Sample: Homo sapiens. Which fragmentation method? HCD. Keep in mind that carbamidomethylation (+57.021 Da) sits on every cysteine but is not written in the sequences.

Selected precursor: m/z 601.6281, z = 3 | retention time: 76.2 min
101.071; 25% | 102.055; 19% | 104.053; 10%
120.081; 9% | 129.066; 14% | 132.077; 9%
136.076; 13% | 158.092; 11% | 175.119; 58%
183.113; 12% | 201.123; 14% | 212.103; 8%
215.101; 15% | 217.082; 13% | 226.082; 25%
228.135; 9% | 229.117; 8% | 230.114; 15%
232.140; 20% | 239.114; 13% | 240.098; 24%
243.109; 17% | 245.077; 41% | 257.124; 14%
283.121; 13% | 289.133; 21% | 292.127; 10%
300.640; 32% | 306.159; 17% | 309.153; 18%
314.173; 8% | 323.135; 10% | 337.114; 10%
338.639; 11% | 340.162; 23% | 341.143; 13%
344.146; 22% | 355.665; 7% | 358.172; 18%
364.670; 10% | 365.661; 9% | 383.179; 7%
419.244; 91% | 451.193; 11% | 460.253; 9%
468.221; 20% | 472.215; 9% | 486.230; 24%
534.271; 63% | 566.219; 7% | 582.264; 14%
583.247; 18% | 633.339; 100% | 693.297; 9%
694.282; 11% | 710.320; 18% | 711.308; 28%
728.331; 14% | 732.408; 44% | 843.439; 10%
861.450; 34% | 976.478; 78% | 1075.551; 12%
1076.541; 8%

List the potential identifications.
QQTQNQVDEVVDIMR
Estimated confidence: firm

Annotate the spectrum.
a1 = 101.071, imm E = 102.055, imm M = 104.053, y1-NH3 = 158.092, y1 = 175.119, int EV-CO = 201.123, int QT-H2O = 212.103, int VD = 215.101, int DE-CO = 217.082, int QV = 228.135, int EV = 229.117, int QT = 230.114, b2-H2O = 239.114, b2-NH3 = 240.098, int QN = 243.109, int DE = 245.077, b2 = 257.124, y2-NH3 = 289.133, y2 = 306.159, int VVD = 314.173, b3-H2O = 340.162, b3-NH3 = 341.143, int VDE = 344.146, b3 = 358.172, y3 = 419.244, b4-H2O = 468.221, int QTQN = 472.215, b4 = 486.230, y4 = 534.271, b5-H2O = 582.264, b5-NH3 = 583.247, y5 = 633.339, b6-H2O = 710.320, b6-NH3 = 711.308, b6 = 728.331, y6 = 732.408, y7-H2O = 843.439, y7 = 861.450, y8 = 976.478, y9 = 1075.551

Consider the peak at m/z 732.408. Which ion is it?
m/z 732.408 is due to y6, that is, the last 6 residues (VVDIMR), charge 1+.

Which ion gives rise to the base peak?
The identity of the m/z 633.339 peak is y5: the last 5 residues (VDIMR), charge 1+.

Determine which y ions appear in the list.
y1, y2, y3, y4, y5, y6, y7, y8 and y9.

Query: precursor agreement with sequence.
The calculated m/z is 601.6282, so the error is -0.2 ppm.